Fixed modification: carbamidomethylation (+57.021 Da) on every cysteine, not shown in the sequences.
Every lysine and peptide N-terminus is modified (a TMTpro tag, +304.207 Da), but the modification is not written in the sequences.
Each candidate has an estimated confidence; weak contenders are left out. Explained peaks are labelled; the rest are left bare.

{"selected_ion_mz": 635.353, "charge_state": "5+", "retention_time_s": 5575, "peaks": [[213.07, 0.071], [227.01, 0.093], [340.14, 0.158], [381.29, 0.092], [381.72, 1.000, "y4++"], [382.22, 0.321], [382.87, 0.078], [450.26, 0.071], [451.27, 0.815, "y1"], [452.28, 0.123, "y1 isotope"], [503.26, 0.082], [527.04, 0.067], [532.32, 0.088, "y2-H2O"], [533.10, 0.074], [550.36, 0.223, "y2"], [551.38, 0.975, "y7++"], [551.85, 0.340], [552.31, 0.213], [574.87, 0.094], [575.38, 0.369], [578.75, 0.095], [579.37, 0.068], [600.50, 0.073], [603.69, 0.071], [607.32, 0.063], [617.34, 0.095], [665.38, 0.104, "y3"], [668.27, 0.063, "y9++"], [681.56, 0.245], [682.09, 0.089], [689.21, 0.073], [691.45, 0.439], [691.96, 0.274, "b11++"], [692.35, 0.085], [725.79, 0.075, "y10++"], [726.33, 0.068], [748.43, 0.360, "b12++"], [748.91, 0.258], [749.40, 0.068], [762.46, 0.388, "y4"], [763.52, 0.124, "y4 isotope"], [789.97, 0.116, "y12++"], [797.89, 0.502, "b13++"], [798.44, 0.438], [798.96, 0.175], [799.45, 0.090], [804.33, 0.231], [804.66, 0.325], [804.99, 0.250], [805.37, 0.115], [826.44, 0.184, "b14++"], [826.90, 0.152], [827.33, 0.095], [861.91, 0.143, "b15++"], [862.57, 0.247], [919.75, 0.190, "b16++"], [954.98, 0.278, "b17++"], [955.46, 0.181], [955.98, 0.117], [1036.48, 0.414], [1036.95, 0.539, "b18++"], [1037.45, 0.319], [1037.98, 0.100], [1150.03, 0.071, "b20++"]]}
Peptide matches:
  AILADAGLTHDLVGADAYPEIPDVK | 0.99
Matched intensity: 48%
Taxon: Streptomyces formicae
Residues the ladder does not order: A1-D11, P19-E20

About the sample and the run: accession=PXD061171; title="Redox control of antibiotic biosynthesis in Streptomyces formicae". The sample originates from Streptomyces formicae. Experimental condition: material: whole-cell biomass; medium: SFM agar; time: 5 days growth. Enzyme: trypsin. Spectra were acquired by CID fragmentation; the instrument was Orbitrap Eclipse. Expect fragment mass errors of up to 0.5 m/z.